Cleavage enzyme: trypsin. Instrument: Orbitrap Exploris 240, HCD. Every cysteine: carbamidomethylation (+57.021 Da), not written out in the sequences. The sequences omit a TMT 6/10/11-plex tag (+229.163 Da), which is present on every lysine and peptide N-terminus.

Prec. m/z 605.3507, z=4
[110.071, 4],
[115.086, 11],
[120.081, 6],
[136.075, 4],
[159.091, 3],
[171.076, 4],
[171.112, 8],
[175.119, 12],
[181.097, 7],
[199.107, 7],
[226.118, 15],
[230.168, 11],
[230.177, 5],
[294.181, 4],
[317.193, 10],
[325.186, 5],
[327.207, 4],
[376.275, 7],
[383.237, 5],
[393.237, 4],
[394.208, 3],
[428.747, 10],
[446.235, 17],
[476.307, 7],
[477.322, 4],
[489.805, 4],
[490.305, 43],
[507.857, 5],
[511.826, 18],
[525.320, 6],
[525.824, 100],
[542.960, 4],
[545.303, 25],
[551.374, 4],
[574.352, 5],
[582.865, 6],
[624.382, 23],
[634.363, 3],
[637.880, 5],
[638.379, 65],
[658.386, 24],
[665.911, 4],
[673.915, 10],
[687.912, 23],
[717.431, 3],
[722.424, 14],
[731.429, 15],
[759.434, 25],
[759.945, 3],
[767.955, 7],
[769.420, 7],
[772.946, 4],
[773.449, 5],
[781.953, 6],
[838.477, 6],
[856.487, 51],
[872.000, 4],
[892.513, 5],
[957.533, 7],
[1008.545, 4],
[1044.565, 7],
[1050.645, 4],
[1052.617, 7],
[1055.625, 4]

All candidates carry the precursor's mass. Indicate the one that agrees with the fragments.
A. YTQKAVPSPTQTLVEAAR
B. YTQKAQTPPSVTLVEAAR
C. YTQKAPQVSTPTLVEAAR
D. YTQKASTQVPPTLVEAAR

C, that is, YTQKAPQVSTPTLVEAAR.

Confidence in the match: 99%
Fragment annotation:
- 175.119: y1
- 317.193: y3
- 446.235: y4
- 545.303: y5
- 658.386: y6
- 759.434: y7
- 856.487: y8
- 428.747: y8++
- 957.533: y9
- 1044.565: y10
- 393.237: b1
- 490.305: b4++
- 1050.645: b5
- 525.824: b5++
- 574.352: b6++
- 638.379: b7++
- 687.912: b8++
- 731.429: b9++
- 781.953: b10++
- 838.477: y8-H2O
- 722.424: b9-H2O++
- 772.946: b10-H2O++
- 872.000: b12-H2O++
- 171.112: int. TP-CO
- 181.097: int. TP-H2O
- 199.107: int. TP
- 226.118: int. PQ
- 325.186: int. PQV
- 136.075: Y immonium
- 230.168: whole tag
- 773.449: b10-H2O++ 13C